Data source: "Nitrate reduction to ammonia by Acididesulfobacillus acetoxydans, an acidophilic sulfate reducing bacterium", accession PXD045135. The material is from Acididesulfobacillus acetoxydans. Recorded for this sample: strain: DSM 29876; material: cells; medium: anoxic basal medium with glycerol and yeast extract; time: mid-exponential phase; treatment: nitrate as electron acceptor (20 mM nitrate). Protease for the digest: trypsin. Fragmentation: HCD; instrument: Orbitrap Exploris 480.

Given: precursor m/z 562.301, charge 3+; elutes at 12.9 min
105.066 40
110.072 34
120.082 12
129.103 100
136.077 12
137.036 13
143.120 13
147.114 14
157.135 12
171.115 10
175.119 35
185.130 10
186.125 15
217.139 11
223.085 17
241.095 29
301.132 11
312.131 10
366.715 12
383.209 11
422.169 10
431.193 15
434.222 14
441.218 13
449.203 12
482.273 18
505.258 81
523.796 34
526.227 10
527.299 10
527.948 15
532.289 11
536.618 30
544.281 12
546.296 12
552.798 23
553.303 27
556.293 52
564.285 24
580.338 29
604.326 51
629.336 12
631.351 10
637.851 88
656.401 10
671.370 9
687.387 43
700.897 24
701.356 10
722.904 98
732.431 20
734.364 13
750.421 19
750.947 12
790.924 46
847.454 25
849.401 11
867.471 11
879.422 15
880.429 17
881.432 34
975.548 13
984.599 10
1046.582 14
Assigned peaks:
110.072  imm H
143.120  AV-28 internal
157.135  LA-28 internal
171.115  AV internal
175.119  y1
185.130  LA internal
223.085  b2-18
241.095  b2
312.131  b3
366.715  y6^2
434.222  y3
482.273  y13^3
505.258  y4
523.796  y9^2
526.227  b5
532.289  b10-18^2
556.293  precursor-18^3
580.338  y10^2
604.326  y5
629.336  y11-17^2
637.851  y11^2
687.387  y12^2
722.904  y13^2
732.431  y6
790.924  y14-17^2
847.454  y7
975.548  y8
1046.582  y9
Best match: SH[Oxidation]AVDLAKDKVAMQR - 0.75
Neutral mass: 1683.881 Da